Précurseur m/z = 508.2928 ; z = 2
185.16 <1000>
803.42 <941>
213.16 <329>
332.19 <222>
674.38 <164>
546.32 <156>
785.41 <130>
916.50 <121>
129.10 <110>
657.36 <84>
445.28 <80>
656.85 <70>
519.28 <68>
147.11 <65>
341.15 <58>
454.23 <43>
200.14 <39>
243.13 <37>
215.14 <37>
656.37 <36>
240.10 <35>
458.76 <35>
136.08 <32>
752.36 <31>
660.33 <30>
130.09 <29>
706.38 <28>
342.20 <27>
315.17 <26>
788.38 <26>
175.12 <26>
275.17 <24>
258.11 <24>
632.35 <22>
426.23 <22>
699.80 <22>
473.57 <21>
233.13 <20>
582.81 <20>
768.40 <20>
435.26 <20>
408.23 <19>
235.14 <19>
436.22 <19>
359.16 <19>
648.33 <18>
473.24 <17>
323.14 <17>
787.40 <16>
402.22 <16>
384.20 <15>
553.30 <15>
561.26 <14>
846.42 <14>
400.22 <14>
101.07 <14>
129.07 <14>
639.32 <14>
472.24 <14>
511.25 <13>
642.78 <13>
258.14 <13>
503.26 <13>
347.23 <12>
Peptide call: VIEQTIGQK [firm]
Modifications: none; Theoretical neutral mass: 1014.5710 Da; Precursor error: +0.1 ppm; Explained intensity: 83%; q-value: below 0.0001; Neutral mass: 1014.571 Da; Residues whose order the peaks leave open: none
Explained peaks:
  147.11 y1 +K
  275.17 y2 +Q
  332.19 y3 +G
  445.28 y4 +I
  546.32 y5 +T
  674.38 y6 +Q
  803.42 y7 +E
  402.22 y7^2
  916.50 y8 +I
  458.76 y8^2
  213.16 b2 +VI
  342.20 b3 +E
  129.10 y1-H2O
  130.09 y1-NH3
  258.14 y2-NH3
  315.17 y3-NH3
  656.37 y6-H2O
  657.36 y6-NH3
  785.41 y7-H2O
  553.30 b5-H2O
  185.16 a2
  215.14 internal-TI
  240.10 internal-EQ-H2O
  243.13 internal-IE
  258.11 internal-EQ
  341.15 internal-EQT-H2O
  359.16 internal-EQT
  400.22 internal-QTIG
  472.24 internal-IEQT
  101.07 imm. Q

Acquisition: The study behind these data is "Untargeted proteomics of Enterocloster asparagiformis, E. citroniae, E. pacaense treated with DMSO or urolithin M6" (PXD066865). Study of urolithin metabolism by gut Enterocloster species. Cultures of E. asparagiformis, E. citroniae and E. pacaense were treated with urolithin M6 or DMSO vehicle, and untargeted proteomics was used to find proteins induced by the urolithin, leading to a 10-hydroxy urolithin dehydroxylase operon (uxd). Sample details: material: cell lysate; treatment: vehicle (DMSO); time: 4 h. Proteolysis: trypsin. Measured on Orbitrap Fusion.